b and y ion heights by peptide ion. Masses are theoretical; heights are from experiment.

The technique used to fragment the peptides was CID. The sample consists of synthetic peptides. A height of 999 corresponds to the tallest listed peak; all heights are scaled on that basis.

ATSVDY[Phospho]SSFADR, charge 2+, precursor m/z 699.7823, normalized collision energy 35
<pre>
(260.124, 20) [b3]
(290.146, 90) [y2]
(341.661, 160) [y6^2]
(359.193, 70) [b4]
(361.183, 200) [y3]
(474.219, 70) [b5]
(508.251, 210) [y4]
(520.690, 110) [y8^2]
(570.224, 220) [y9^2]
(595.283, 240) [y5]
(613.740, 759) [y10^2]
(664.264, 160) [y11^2]
(682.315, 619) [y6]
(717.249, 50) [b6]
(804.281, 40) [b7]
(891.313, 50) [b8]
(925.345, 340) [y7]
(1038.382, 50) [b9]
(1040.372, 999) [y8]
(1109.419, 40) [b10]
(1139.441, 190) [y9]
(1224.446, 70) [b11]
(1226.473, 160) [y10]
</pre>

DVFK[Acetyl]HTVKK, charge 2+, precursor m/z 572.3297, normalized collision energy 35
<pre>
(215.103, 70) [b2]
(266.642, 20) [b4^2]
(275.208, 180) [y2]
(362.171, 50) [b3]
(374.276, 120) [y3]
(391.748, 100) [y6^2]
(435.229, 60) [b7^2]
(465.282, 999) [y7^2]
(475.324, 280) [y4]
(499.277, 110) [b8^2]
(514.816, 999) [y8^2]
(532.277, 150) [b4]
(612.383, 450) [y5]
(669.336, 150) [b5]
(770.383, 190) [b6]
(782.488, 310) [y6]
(869.452, 539) [b7]
(929.557, 300) [y7]
(997.547, 470) [b8]
</pre>

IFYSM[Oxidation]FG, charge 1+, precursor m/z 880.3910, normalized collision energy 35
<pre>
(370.143, 100) [y3]
(424.223, 30) [b3]
(457.175, 140) [y4]
(511.255, 40) [b4]
(620.238, 370) [y5]
(658.291, 639) [b5]
(767.307, 50) [y6]
(805.359, 999) [b6]
</pre>